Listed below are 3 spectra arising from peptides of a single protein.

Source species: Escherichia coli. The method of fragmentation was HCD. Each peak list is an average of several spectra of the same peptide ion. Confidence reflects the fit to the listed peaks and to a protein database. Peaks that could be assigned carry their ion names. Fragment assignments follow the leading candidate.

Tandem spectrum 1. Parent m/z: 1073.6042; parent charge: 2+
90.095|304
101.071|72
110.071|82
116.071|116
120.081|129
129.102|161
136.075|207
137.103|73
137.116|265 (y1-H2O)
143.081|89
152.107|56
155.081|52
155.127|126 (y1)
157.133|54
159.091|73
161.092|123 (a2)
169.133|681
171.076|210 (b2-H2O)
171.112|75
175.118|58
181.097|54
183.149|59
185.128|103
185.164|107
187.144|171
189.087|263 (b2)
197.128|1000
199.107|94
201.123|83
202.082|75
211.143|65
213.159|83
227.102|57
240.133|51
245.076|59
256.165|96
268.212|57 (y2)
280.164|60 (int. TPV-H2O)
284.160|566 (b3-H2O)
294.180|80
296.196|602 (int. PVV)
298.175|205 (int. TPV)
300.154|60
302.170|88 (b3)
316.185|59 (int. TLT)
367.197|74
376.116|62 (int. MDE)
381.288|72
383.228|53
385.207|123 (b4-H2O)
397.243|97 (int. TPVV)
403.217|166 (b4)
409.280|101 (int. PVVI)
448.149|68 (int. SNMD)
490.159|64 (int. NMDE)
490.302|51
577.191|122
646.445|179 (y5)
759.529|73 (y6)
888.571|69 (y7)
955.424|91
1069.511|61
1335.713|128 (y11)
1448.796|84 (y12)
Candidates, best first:
1. STLTPVVISNMDEIK(+8)ELIK(+8), probability 99%

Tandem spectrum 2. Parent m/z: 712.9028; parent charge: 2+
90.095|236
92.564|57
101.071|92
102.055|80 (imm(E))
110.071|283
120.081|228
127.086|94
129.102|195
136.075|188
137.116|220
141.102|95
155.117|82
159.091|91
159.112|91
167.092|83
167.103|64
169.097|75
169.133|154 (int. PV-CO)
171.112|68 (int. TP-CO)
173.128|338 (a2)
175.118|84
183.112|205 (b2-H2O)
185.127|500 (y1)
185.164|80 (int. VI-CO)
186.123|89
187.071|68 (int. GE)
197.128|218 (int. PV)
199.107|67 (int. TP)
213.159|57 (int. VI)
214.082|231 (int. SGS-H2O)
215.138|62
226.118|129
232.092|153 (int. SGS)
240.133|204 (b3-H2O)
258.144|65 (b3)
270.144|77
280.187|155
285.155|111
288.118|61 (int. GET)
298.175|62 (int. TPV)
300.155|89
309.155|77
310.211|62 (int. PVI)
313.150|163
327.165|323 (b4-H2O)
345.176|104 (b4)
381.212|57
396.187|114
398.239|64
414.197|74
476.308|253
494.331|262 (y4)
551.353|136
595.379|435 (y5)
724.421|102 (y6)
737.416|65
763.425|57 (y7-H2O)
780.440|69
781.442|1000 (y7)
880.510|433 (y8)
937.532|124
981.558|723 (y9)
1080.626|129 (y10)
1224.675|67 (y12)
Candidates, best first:
1. LSGSVTVGETPVIR(+10), probability 99%

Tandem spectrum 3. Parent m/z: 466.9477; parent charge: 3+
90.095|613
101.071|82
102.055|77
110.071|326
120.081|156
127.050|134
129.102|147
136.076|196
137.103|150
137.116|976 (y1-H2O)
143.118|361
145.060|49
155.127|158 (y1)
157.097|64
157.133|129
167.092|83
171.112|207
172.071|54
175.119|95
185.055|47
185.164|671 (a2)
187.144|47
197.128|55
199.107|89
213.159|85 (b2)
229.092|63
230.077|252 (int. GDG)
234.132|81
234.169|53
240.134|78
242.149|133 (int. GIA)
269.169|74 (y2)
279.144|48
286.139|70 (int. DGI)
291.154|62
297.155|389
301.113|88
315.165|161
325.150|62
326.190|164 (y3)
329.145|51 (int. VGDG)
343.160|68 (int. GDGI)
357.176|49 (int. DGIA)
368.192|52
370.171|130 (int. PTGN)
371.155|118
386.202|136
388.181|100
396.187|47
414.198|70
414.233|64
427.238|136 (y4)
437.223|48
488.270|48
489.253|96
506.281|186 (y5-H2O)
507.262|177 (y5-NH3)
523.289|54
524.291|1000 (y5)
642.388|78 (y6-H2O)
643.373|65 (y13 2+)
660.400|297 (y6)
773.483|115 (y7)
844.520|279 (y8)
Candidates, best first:
1. IVGDGIAIK(+8)PTGNK(+8), probability 99%

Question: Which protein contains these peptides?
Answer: PTS system glucose-specific EIIA component (crr, P69783).

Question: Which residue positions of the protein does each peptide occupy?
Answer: IVGDGIAIKPTGNK (46-59), STLTPVVISNMDEIKELIK (134-152), LSGSVTVGETPVIR (153-166).

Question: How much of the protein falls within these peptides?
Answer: 28%, that is 47 of 169 residues.